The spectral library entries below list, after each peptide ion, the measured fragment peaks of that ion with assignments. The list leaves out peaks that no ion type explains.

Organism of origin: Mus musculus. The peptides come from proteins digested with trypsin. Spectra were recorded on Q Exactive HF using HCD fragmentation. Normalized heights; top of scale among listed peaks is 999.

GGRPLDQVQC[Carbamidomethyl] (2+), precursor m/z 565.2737
-----
101.071,230 [imm(Q)]
133.043,246 [imm(C(cam))]
179.048,999 [y1+]
243.157,69 [a3+]
254.124,44 [b3-NH3+]
271.151,301 [b3+]
289.096,643 [y2-H2O+]
290.079,513 [y2-NH3+]
307.106,130 [y2+]
326.170,123 [PLD internal]
354.178,35 [b7-NH3++]
362.689,41 [b7++]
453.292,84 [a5+]
454.232,74 [PLDQ internal]
481.286,133 [b5+]
596.314,792 [b6+]
696.378,98 [a7+]
724.372,839 [b7+]
795.445,605 [a8+]
823.438,265 [b8+]
923.505,196 [a9+]
951.499,179 [b9+]
-----
Confidence in the match: secure

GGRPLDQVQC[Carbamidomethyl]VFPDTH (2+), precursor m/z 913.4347
-----
101.071,54 [imm(Q)]
110.071,473 [imm(H)]
120.080,139 [imm(F)]
133.043,35 [imm(C(cam))]
156.076,999 [y1+]
185.092,24 [PD-CO internal]
213.085,109 [PD internal]
232.111,24 [C[Carbamidomethyl]V-CO internal]
239.113,281 [y2-H2O+]
243.155,27 [a3+]
254.123,24 [b3-NH3+]
257.123,650 [y2+]
260.105,23 [C[Carbamidomethyl]V internal]
271.150,146 [b3+]
296.123,34 [PDT-H2O internal]
314.133,112 [PDT internal]
326.169,42 [PLD internal]
354.138,26 [y3-H2O+]
372.150,58 [y3+]
412.223,25 [b8++]
451.192,147 [y4-H2O+]
454.230,32 [PLDQ internal]
461.199,38 [FPDT internal]
469.202,573 [y4+]
476.253,31 [b9++]
556.267,53 [b10++]
596.313,317 [b6+]
598.255,46 [y5-H2O+]
616.270,130 [y5+]
724.371,62 [b7+]
795.448,39 [a8+]
823.443,68 [b8+]
875.373,30 [y7+]
904.435,36 [parent-H2O++]
951.499,88 [b9+]
1083.528,41 [a10+]
1111.526,93 [b10+]
1182.602,201 [a11+]
1210.598,159 [b11+]
1329.669,364 [a12+]
1357.665,348 [b12+]
1569.742,241 [b14+]
1652.768,25 [b15-H2O+]
-----
Confidence in the match: secure

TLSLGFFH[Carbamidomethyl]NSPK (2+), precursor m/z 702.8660
-----
110.071,34 [imm(H)]
120.080,58 [imm(F)]
129.102,48 [y1-H2O+]
130.086,20 [y1-NH3+]
147.112,38 [y1+]
173.128,190 [LS-CO internal]
183.112,13 [LS-H2O internal]
187.143,999 [a2+]
201.123,67 [LS internal]
215.138,276 [b2+]
226.154,25 [y2-H2O+]
240.133,16 [SLG-H2O internal]
244.164,81 [y2+]
258.141,42 [SLG internal]
284.159,155 [b3-H2O+]
302.169,122 [b3+]
309.128,31 [H[Carbamidomethyl]N internal]
331.195,22 [y3+]
342.154,19 [FH[Carbamidomethyl] internal]
396.159,20 [H[Carbamidomethyl]NS internal]
445.238,25 [y4+]
467.232,15 [y7++]
495.740,57 [y8++]
543.230,18 [FH[Carbamidomethyl]NS internal]
546.242,37 [GFFH[Carbamidomethyl] internal]
552.284,33 [y9++]
595.798,52 [y10++]
639.319,68 [y5+]
768.373,22 [y6-H2O+]
769.359,20 [y6-NH3+]
786.386,84 [y6+]
933.454,55 [y7+]
972.472,27 [y8-H2O+]
990.474,282 [y8+]
1086.526,15 [y9-NH3+]
1103.560,63 [y9+]
1172.571,22 [y10-H2O+]
1173.573,35 [y10-NH3+]
1190.590,211 [y10+]
-----
Confidence in the match: probable